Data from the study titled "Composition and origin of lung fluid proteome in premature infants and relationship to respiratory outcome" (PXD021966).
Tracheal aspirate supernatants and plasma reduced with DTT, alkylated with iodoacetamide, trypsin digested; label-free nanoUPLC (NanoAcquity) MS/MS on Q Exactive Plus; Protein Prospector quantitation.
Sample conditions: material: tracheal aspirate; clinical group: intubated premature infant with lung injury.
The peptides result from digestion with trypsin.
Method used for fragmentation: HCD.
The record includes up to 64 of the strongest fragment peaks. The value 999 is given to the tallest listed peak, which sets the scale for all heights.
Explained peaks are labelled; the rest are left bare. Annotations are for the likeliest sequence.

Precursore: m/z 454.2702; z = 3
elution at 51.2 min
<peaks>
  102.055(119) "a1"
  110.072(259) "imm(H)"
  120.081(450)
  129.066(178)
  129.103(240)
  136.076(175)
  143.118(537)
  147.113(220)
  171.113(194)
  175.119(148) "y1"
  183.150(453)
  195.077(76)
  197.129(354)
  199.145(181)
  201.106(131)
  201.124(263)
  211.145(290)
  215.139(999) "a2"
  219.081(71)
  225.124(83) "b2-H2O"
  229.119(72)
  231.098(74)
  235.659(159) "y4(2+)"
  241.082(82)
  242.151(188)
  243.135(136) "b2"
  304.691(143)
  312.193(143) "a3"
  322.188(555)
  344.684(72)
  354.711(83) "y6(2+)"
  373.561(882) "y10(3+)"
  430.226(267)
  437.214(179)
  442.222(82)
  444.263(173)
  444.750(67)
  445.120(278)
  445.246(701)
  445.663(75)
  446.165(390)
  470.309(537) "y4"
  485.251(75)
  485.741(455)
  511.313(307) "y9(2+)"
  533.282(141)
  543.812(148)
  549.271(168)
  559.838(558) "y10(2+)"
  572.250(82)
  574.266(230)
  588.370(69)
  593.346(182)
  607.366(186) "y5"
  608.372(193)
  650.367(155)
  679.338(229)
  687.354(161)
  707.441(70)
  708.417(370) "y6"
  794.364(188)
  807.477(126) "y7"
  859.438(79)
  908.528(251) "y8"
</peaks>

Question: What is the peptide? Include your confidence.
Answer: EIPLTVTHPVVR (very high)